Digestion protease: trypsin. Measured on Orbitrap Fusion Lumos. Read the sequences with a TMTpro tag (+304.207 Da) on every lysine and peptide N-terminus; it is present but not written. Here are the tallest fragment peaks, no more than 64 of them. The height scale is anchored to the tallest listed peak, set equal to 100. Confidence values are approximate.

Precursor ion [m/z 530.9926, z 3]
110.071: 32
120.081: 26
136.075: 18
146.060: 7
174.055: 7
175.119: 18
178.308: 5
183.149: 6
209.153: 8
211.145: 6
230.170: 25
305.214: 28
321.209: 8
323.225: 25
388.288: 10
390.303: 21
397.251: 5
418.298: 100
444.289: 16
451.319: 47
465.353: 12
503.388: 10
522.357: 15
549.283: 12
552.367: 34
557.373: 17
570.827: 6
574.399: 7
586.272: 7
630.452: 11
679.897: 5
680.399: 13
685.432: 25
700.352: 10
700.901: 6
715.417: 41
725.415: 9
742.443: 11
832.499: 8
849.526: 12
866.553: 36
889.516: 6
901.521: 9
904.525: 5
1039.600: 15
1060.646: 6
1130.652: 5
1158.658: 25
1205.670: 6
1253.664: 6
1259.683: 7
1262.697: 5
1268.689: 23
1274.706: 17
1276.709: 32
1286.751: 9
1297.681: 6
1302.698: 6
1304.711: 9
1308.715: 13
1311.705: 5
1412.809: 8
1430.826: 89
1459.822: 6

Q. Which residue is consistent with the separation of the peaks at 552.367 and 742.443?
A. Between the peaks lies a gap of 190.076, matching tryptophan (W) with oxidation to kynurenine, for which the residue mass is 190.074.

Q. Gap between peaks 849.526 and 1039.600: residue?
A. The gap equals 190.074 and corresponds to tryptophan (W) with oxidation to kynurenine, which has a residue mass of 190.074.

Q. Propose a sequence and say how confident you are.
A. RLQFW[Trp->Kynurenin]TK
Conf.: 90%

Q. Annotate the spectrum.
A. F immonium at 120.081 | whole tag at 305.214 | y1 at 451.319 | y2 at 552.367 | b2-17 at 557.373 | b6^2+ at 570.827 | b2 at 574.399 | b3-17 at 685.432 | y3-17 at 725.415 | y3 at 742.443 | b4-17 at 832.499 | b4 at 849.526 | y4 at 889.516 | b5 at 1039.600 | y6 at 1130.652